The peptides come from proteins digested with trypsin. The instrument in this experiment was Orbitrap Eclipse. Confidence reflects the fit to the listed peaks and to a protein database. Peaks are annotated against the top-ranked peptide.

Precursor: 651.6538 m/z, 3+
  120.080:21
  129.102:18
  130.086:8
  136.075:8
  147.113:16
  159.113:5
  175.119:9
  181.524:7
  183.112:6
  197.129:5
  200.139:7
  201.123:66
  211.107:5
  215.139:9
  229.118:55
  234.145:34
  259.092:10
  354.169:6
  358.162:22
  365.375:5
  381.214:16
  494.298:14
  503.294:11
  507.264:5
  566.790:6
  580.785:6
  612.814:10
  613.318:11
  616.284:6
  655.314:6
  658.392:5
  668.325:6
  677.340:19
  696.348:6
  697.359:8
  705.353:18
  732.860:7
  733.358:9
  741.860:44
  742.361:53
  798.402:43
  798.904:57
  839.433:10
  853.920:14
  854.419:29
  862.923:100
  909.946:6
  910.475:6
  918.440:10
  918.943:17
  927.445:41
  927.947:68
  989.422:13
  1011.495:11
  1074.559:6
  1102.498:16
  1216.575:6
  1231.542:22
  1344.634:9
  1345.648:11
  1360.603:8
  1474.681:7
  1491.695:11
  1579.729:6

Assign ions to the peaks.
147.113 y_1+ +K; 234.145 y_2+ +S; 381.214 y_3+ +F; 494.298 y_4+ +L; 1011.495 y_9+; 612.814 y_11++ +GR; 677.340 y_12++ +E; 741.860 y_13++ +E; 798.402 y_14++ +I; 862.923 y_15++ +E; 927.445 y_16++ +E; 229.118 b_2+ +VE; 358.162 b_3+ +E; 1344.634 b_12+; 129.102 y_1-H2O+; 130.086 y_1-NH3+; 668.325 y_12-H2O++; 732.860 y_13-H2O++; 853.920 y_15-H2O++; 854.419 y_15-NH3++; 918.440 y_16-H2O++; 211.107 b_2-H2O+; 201.123 a_2+; 259.092 int EE; 120.080 imm. F; 613.318 y_11++ iso1; 733.358 y_13-H2O++ iso1; 742.361 y_13++ iso1; 798.904 y_14++ iso1; 918.943 y_16-H2O++ iso1; 927.947 y_16++ iso1; 1345.648 b_12+ iso1

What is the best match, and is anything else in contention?
VEEIEEGRVSESDLFSK (prob. 99%)

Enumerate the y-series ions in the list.
y1, y2, y3, y4, y9, y11, y12, y13, y14, y15 and y16.

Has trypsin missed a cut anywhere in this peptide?
1 left uncut: after R8.

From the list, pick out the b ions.
b2, b3 and b12.

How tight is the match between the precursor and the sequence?
The computed m/z is 651.6531; the error is therefore +1.1 ppm.